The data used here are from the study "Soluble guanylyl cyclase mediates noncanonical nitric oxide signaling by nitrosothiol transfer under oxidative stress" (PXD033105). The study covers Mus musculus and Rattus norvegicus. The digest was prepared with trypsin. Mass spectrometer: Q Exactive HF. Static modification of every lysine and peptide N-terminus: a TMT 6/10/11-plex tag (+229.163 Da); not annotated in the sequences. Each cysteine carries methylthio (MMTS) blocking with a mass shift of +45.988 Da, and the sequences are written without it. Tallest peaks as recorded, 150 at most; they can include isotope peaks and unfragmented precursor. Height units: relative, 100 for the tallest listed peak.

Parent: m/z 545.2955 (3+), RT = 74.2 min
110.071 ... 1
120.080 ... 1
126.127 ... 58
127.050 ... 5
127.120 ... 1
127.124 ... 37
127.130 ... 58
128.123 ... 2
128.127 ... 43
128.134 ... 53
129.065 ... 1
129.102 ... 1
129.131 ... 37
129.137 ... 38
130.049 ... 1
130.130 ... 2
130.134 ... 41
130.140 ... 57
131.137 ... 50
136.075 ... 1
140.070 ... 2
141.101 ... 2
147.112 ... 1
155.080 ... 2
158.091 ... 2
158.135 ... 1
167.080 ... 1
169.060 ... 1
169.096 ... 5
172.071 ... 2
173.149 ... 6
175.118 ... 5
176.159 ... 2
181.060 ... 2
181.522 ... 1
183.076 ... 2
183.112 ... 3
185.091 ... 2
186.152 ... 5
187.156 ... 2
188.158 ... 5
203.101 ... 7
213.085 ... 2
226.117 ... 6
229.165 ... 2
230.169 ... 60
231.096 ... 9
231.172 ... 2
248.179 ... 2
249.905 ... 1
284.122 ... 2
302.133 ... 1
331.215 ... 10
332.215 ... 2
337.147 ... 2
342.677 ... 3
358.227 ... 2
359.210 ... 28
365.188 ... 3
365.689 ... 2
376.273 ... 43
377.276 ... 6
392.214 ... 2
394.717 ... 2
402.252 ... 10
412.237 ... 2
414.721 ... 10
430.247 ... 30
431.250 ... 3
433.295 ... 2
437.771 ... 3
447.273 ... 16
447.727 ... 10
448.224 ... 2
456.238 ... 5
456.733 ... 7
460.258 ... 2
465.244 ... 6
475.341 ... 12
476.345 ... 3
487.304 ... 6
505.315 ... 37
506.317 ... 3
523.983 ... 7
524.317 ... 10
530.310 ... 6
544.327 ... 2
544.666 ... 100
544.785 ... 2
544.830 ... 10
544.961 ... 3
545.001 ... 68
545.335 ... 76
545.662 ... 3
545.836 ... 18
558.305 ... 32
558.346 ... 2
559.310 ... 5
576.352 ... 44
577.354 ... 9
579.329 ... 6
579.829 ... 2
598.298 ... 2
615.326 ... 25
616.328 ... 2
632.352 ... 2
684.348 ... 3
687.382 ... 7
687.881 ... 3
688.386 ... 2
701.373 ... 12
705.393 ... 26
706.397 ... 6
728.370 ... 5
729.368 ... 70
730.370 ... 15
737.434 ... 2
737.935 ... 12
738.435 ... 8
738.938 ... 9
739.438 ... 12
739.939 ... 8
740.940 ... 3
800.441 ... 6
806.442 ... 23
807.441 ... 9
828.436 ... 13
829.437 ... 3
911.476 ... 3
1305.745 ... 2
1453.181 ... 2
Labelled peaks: 376.273 is y(1) +K | 505.315 is y(2) +E | 576.352 is y(3) +A | 705.393 is y(4) +E | 806.442 is y(5) +T | 359.210 is b(1) +E | 430.247 is b(2) +A | 558.305 is b(3) +Q | 615.326 is b(4) +G | 729.368 is b(5) +N | 828.436 is b(6) +V | 487.304 is y(2)-H2O | 558.346 is y(3)-H2O | 687.382 is y(4)-H2O | 394.717 is y(5)-H2O++ | 412.237 is b(2)-H2O | 598.298 is b(4)-NH3 | 911.476 is b(7)-H2O | 331.215 is a(1) | 402.252 is a(2) | 530.310 is a(3) | 701.373 is a(5) | 800.441 is a(6) | 172.071 is int(GN) | 203.101 is int(TE-CO) | 213.085 is int(TE-H2O) | 231.096 is int(TE) | 284.122 is int(TEA-H2O) | 302.133 is int(TEA) | 230.169 is tag ion | 126.127 is reporter | 127.120 is reporter | 127.124 is reporter | 127.130 is reporter | 128.123 is reporter | 128.127 is reporter | 128.134 is reporter | 129.131 is reporter | 129.137 is reporter | 130.130 is reporter | 130.134 is reporter | 130.140 is reporter | 131.137 is reporter | 231.172 is tag ion M+1 | 332.215 is a(1) M+1 | 377.276 is y(1) M+1 | 431.250 is b(2) M+1 | 506.317 is y(2) M+1 | 559.310 is b(3) M+1 | 577.354 is y(3) M+1 | 616.328 is b(4) M+1 | 688.386 is y(4)-H2O M+1 | 706.397 is y(4) M+1 | 730.370 is b(5) M+1 | 807.441 is y(5) M+1 | 829.437 is b(6) M+1
Best candidate: EAQGNVTEAEK (99%)
Calculated monoisotopic mass: 1632.8725 Da; Matched intensity: 66%; Backbone bonds with an ion: 10 of 10; Observed mass: 1632.865 Da; Order not fixed by the main ion series: none